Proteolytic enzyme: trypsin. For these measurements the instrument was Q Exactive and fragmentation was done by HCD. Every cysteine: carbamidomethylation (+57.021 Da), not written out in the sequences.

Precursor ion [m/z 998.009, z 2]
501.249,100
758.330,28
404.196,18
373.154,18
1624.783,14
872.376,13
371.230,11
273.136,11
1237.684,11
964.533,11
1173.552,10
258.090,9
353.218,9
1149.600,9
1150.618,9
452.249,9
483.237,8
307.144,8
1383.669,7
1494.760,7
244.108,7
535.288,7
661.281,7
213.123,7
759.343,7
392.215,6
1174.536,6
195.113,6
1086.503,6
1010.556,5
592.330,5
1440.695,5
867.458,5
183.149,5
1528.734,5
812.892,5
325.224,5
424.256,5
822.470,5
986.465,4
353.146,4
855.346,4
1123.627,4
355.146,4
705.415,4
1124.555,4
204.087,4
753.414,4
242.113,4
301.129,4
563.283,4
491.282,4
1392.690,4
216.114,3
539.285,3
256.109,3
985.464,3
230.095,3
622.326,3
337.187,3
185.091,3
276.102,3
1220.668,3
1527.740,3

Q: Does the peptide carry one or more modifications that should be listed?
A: None to report.

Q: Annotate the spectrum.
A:
ion	m/z
y2	307.14
y3	404.20
y4	501.25
y5	661.28
y6	758.33
y7	872.38
y8	985.46
y9	1086.50
y10	1173.55
y12	1383.67
y13	1440.70
y14	1527.74
y15	1624.78
y15^2	812.89
b3	371.23
b8	822.47
b10	1010.56
b11	1123.63
b12	1237.68
b14	1494.76
y4-H2O	483.24
y7-NH3	855.35
b3-H2O	353.22
b12-NH3	1220.67
int(PS)	185.09
int(PP)	195.11
int(PC-CO)	230.10
int(PSG)	242.11
int(PC)	258.09
int(PCP)	355.15
int(PSGPI)	452.25
int(PSGPIS)	539.29
y14+i	1528.73

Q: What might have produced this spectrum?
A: KLEPSGPISTINPCPPCK (prob. 99%)

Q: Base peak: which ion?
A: The ion y4 accounts for m/z 501.249: the last 4 residues (PPCK), charge 1+.

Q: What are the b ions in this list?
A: b3, b8, b10, b11, b12 and b14.